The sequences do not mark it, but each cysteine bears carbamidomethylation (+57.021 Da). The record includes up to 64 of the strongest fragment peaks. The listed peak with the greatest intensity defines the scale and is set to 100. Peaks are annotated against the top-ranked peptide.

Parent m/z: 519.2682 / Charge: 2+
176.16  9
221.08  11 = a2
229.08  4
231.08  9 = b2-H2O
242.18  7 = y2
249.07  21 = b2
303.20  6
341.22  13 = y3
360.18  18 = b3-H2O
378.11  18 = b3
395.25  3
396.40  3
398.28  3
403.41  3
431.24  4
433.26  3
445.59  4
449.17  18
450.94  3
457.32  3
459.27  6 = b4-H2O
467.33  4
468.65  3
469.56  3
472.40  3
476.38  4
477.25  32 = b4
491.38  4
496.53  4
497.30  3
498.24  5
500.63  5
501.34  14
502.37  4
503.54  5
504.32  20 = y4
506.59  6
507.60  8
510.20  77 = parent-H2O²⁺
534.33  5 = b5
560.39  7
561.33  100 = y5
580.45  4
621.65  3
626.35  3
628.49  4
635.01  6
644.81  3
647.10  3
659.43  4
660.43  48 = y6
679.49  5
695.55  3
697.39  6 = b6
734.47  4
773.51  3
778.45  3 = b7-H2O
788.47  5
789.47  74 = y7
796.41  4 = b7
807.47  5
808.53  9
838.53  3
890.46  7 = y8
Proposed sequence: FTEVGYVGR[Label:13C(6)15N(4)], probability 99%
Modified residues: a heavy SILAC label on R9
Chemical formula: C41[13C]6H70N8[15N]4O14
Protein match: ATP-dependent protease ATPase subunit HslU (hslU, A6QGF4)
Residues: 90-98
Organism: Staphylococcus aureus
Neutral mass: 1036.522 Da

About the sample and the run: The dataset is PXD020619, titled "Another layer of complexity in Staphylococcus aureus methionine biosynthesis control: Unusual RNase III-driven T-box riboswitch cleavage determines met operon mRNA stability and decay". Source organism: Staphylococcus aureus subsp. aureus str. Newman. The digestion used trypsin. MS2 fragmentation method: CID. Fragment tolerance: 0.5 m/z.